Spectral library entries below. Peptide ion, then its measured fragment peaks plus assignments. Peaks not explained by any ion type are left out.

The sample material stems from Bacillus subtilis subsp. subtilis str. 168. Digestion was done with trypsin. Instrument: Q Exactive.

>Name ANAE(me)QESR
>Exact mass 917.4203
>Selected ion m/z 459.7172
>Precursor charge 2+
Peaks
(101.071,438) = imm(Q)
(158.093,2935) = a2
(169.061,4590) = b2-NH3
(175.119,2086) = y1
(186.088,10000) = b2
(187.108,1255) = internal AE(me)-CO
(215.103,1039) = internal AE(me)
(230.115,491) = internal QE-CO
(239.116,274) = b3-H2O
(240.098,1691) = b3-NH3
(245.125,696) = y2-NH3
(257.125,2524) = b3
(258.108,377) = internal QE
(262.151,5396) = y2
(272.125,361) = internal E(me)Q
(329.146,271) = internal NAE(me)
(343.163,230) = internal AE(me)Q
(373.184,420) = y3-H2O
(383.157,332) = b4-NH3
(391.194,2288) = y3
(501.239,927) = y4-H2O
(502.229,1053) = y4-NH3
(519.253,8623) = y4
(644.297,176) = y5-H2O
(662.311,4724) = y5
(716.320,226) = y6-NH3
(733.348,8682) = y6
(830.363,431) = y7-NH3
(847.385,459) = y7
Probability: 90%

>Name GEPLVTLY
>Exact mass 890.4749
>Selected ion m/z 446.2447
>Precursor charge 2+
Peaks
(102.056,1237) = imm(E)
(136.076,9487) = imm(Y)
(159.077,5264) = a2
(182.081,10000) = y1
(187.071,2715) = b2
(284.123,941) = b3
(295.164,951) = y2
(296.198,814) = internal LVT-H2O
(310.212,3367) = internal PLV
(314.207,515) = internal LVT
(369.215,290) = a4
(397.207,328) = b4
(411.260,1902) = internal PLVT
(496.273,254) = b5
(524.345,261) = internal PLVTL
(597.328,207) = b6
Probability: 98%